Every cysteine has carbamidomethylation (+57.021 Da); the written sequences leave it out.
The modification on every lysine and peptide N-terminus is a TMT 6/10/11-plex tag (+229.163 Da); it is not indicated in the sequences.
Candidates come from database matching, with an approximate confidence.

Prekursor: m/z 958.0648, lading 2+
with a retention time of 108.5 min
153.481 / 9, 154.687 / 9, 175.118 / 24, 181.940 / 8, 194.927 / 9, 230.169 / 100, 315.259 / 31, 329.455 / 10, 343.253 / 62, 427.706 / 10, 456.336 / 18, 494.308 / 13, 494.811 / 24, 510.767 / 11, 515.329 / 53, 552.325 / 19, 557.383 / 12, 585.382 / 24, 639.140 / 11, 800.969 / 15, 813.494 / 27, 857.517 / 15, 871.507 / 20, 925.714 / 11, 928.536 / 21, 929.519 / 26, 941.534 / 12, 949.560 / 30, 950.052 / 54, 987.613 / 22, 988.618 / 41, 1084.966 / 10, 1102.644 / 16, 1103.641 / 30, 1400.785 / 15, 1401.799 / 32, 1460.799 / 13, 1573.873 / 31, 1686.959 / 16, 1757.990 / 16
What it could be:
- IIELDDKDQVIR [99%]
PTMs: only the fixed ones
Theoretical neutral mass: 1914.1192 Da
Explained intensity: 50%
Cleavages seen: 7 of 11
Source protein: gamma-butyrobetaine dioxygenase (BBOX1, A0ABI7XT10)
Residues: 277-288
Taxon: Felis catus
Measured neutral mass: 1914.115 Da
Residues whose order the peaks leave open: L4-D5, K7-D8, Q9-I11
Peaks accounted for: 230.169 [cleaved tag] | 343.253 [b1] | 515.329 [y4] | 315.259 [a1] | 949.560 [precursor-17^2+] | 813.494 [b5] | 175.118 [y1] | 585.382 [b3] | 987.613 [y6] | 928.536 [b6] | 456.336 [b2] | 1102.644 [y7] | 1400.785 [b8] | 494.308 [y6^2+] | 557.383 [a3]

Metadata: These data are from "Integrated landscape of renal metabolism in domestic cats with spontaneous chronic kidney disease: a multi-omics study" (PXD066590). Sample origin: Felis catus. Sample conditions: material: kidney cortex. Proteins were proteolysed with trypsin. The data come from Orbitrap Fusion Lumos.